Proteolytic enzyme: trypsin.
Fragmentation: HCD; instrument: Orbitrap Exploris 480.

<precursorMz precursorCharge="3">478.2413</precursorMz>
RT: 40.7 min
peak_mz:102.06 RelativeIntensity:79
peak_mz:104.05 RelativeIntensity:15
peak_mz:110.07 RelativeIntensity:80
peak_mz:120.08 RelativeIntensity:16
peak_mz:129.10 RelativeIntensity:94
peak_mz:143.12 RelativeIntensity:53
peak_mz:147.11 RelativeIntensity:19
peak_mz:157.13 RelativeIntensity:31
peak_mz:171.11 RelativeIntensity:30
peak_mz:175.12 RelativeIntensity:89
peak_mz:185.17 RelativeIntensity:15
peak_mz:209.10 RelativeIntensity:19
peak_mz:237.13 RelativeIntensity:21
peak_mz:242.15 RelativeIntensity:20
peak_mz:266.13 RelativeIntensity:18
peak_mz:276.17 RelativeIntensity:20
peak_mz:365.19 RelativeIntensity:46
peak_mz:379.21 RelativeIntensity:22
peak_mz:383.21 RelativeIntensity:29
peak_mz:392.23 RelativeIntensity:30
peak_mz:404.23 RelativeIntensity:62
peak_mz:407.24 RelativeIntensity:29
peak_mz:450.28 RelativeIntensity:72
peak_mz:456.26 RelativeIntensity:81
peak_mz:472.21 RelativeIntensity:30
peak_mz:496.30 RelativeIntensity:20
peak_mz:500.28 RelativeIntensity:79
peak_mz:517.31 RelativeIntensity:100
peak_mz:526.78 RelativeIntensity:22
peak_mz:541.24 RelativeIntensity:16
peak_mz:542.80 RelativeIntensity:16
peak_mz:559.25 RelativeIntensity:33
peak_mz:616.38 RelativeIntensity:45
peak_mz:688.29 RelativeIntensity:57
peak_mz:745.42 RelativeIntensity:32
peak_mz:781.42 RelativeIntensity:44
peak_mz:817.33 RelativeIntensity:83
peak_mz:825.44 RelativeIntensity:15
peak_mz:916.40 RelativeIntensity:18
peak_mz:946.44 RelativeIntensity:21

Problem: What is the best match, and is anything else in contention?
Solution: RAEDSEEVIQTR (prob. 99%)

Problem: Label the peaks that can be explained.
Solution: y_1 175.12, y_2 276.17, y_3 404.23, y_4 517.31, y_5 616.38, y_6 745.42, b_4 472.21, b_5 559.25, b_6 688.29, b_7 817.33, b_8 916.40, y_4-NH3 500.28, b_5-H2O 541.24, int. IQ 242.15, immonium E 102.06

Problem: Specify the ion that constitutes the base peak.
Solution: The peak at m/z 517.31 comes from y_4, that is, the last 4 residues (IQTR), charge 1+.

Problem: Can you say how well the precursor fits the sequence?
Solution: Referenced to the computed m/z of 478.2391, the error is +4.7 ppm.

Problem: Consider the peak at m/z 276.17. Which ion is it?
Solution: The annotation at m/z 276.17 is y_2, which stands for the last 2 residues (TR), charge 1+.